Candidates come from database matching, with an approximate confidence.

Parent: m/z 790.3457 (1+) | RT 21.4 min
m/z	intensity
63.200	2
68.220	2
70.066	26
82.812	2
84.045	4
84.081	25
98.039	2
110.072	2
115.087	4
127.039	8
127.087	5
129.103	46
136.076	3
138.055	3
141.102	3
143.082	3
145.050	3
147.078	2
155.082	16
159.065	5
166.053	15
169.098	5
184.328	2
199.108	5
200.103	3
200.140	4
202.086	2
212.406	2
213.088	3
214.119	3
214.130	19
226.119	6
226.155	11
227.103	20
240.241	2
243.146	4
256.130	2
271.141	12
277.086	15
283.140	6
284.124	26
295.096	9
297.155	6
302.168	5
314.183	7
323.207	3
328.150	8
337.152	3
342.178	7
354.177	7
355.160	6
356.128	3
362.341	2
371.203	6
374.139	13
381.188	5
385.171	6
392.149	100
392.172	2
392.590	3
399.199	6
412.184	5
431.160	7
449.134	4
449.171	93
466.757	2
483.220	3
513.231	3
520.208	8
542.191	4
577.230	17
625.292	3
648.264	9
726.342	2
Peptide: AAAGAGPEM(+15.99) 99%
Modified residues: oxidation on M9 | Chemical formula: C31H51N9O13S | Theoretical neutral mass: 789.3327 Da | Matched intensity: 69% | Bond coverage: 7 of 8 | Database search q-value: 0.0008 | Protein match: Mitogen-activated protein kinase 1 (MAPK1, P28482) | Species: Homo sapiens | Precursor neutral mass: 789.338 Da | Residues whose order the peaks leave open: none
Labelled peaks:
70.066: imm P
84.045: imm E-H2O
115.087: a2
127.087: internal-GP-CO
143.082: b2
155.082: internal-GP
166.053: y1
199.108: internal-PE-CO
200.103: internal-AAG
214.119: b3
226.119: internal-AGP
227.103: internal-PE
243.146: a4
271.141: b4
277.086: y2-H2O
283.140: internal-GAGP
284.124: internal-GPE
295.096: y2
314.183: a5
328.150: y3-CH4SO
342.178: b5
355.160: internal-AGPE
371.203: a6
374.139: y3-H2O
381.188: b6-H2O
385.171: y4-CH4SO
392.149: y3
399.199: b6
431.160: y4-H2O
449.171: y4
513.231: y6-CH4SO
520.208: y5
577.230: y6
625.292: b8
648.264: y7
726.342: precursor-CH4SO

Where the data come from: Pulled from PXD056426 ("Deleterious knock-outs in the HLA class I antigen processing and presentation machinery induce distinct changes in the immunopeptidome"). organism=Homo sapiens. HLA-I complexes immunoprecipitated with cross-linked W6/32 antibody from 10^8 cells, C18 desalting, iRT spike-in; Easy-nLC 1200 with 450 mm C18 column, 120 min gradient, Q Exactive HF-X, DDA Top20 and DIA. No protease step here; the peptides were measured undigested. Fragmentation = HCD.